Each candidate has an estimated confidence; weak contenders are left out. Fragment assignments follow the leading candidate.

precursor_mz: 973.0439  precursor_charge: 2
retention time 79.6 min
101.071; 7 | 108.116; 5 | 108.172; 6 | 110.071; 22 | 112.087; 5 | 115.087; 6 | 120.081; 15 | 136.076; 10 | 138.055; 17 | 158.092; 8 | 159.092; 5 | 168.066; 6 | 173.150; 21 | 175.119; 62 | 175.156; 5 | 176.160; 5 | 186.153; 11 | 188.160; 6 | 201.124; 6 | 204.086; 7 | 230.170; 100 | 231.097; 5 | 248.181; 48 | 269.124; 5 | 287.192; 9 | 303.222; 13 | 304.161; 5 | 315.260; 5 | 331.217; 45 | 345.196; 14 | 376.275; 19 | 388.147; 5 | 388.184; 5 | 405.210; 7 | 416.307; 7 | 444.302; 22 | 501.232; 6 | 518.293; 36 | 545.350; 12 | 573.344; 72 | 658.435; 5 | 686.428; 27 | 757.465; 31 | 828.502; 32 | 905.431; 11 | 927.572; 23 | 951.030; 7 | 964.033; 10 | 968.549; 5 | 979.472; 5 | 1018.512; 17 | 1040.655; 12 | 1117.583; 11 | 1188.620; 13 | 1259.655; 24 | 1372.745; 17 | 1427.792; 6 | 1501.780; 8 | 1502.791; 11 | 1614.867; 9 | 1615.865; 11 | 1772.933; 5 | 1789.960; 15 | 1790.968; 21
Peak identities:
175.119 → y1 +R
304.161 → y2 +E
405.210 → y3 +T
518.293 → y4 +I
905.431 → y8
1018.512 → y9 +L
1117.583 → y10 +V
1188.620 → y11 +A
1259.655 → y12 +A
1372.745 → y13 +I
1501.780 → y14 +E
1614.867 → y15 +L
331.217 → b1 +(tmt)-T
444.302 → b2 +L
573.344 → b3 +E
686.428 → b4 +I
757.465 → b5 +A
828.502 → b6 +A
927.572 → b7 +V
1040.655 → b8 +L
1427.792 → b12
158.092 → y1-NH3
388.184 → y3-NH3
303.222 → a1
416.307 → a2
545.350 → a3
658.435 → a4
964.033 → precursor-H2O++
231.097 → int(TE)
388.147 → int(GTND)
112.087 → imm R-NH3
230.170 → cleaved tag
1502.791 → y14 M+1
1615.865 → y15 M+1
Putative peptide: (tmt)-TLEIAAVLGTNDITER - 0.99
Chemical formula: C81[13C]4H146N21[15N]O29; Precursor neutral mass: 1944.073 Da

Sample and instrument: The digesting enzyme was trypsin. Spectra from Q Exactive, fragmentation method HCD.